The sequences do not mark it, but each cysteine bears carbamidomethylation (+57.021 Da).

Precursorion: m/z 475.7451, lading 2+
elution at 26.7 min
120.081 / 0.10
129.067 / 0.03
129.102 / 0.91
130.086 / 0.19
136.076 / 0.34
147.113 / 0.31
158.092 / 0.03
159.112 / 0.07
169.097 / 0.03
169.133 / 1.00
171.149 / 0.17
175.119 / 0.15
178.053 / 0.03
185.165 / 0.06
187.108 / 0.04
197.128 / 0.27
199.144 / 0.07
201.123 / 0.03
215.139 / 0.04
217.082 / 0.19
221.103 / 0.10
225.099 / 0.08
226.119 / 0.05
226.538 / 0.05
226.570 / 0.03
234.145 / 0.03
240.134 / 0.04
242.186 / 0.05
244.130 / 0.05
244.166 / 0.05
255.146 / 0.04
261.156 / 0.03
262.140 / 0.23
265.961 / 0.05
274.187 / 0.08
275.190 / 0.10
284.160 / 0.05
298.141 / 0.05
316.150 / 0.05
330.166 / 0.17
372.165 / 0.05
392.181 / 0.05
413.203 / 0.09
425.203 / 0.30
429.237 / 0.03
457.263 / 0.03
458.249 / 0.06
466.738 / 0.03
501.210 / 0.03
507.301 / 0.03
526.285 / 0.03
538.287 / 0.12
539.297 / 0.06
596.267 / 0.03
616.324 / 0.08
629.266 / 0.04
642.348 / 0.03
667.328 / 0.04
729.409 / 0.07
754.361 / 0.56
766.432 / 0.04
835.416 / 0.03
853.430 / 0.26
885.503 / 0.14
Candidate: PVSEIYDK
Reliability: 0.99
Chemical formula: C43H67N9O15 | Calculated monoisotopic mass: 949.4757 Da | Error: -0.0 ppm | Matched intensity: 72% | From protein: ABC-type dipeptide transport system, periplasmic component (Ferpe_0761, H9UBI5) | Residues: 153-160 | Protein's organism: Fervidobacterium pennivorans | Residues whose order the peaks leave open: none
Ion assignments:
129.102: y1-H2O
130.086: y1-NH3
136.076: Y immonium
147.113: y1
159.112: internal-VS-CO
169.097: internal-VS-H2O
169.133: a2
187.108: internal-VS
197.128: b2
217.082: internal-SE
244.130: y2-H2O
262.140: y2
284.160: b3
298.141: internal-VSE-H2O
316.150: internal-VSE
330.166: internal-SEI
392.181: internal-IYD
413.203: b4
425.203: y3
429.237: internal-VSEI
466.738: precursor-H2O²⁺
526.285: b5
538.287: y4
667.328: y5
754.361: y6
835.416: y7-H2O
853.430: y7

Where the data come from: Biological source: Fervidobacterium pennivorans DSM 9078. Sample details: strain: DSM 9078; genome: CP003260. enzyme=trypsin. The instrument was Orbitrap Exploris 480.